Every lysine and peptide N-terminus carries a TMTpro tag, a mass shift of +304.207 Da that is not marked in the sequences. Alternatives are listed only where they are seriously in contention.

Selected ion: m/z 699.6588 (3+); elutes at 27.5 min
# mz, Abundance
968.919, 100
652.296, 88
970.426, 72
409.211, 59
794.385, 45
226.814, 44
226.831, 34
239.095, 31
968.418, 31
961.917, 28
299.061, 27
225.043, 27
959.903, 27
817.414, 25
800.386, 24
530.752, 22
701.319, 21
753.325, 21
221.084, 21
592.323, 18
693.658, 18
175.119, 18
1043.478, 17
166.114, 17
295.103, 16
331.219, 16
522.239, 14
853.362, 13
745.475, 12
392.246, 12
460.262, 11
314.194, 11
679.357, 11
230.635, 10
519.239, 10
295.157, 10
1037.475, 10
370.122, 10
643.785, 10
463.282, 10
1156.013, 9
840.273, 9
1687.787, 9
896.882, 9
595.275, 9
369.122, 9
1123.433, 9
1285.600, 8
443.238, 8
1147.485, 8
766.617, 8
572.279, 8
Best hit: SAESDNEQDVEEERR
Probability: 99%
Mods: only the fixed ones | Elemental formula: C76[13C]7H134N24[15N]2O37 | Monoisotopic mass: 2095.9579 Da | Mass error: -1.6 ppm | Matched intensity: 49% | From protein: DNA 3'-5' helicase (pcrA, Q6MI36) | Residues: 590-604 | Taxon: Bdellovibrio bacteriovorus | Observed mass: 2095.955 Da
Assignments:
m/z 166.114: y2++
m/z 175.119: y1
m/z 230.635: y3++
m/z 295.157: y4++
m/z 314.194: y2-NH3
m/z 331.219: y2
m/z 392.246: b1
m/z 409.211: y6++
m/z 443.238: y3-NH3
m/z 460.262: y3
m/z 463.282: b2
m/z 522.239: y8-NH3++
m/z 530.752: y8++
m/z 572.279: y4-NH3
m/z 592.323: b3
m/z 595.275: y9++
m/z 643.785: y10-NH3++
m/z 652.296: y10++
m/z 679.357: b4
m/z 693.658: precursor-H2O+++
m/z 701.319: y5-NH3
m/z 753.325: y12++
m/z 794.385: b5
m/z 800.386: y6-NH3
m/z 817.414: y6
m/z 853.362: y14++
m/z 1037.475: b7
m/z 1043.478: y8-NH3

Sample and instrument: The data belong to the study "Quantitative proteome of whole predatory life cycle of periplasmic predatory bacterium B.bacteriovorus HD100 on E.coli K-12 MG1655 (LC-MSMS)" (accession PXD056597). Species of origin: Bdellovibrio bacteriovorus HD100. Cleaved with trypsin. What were the spectra measured on? Orbitrap Fusion Lumos.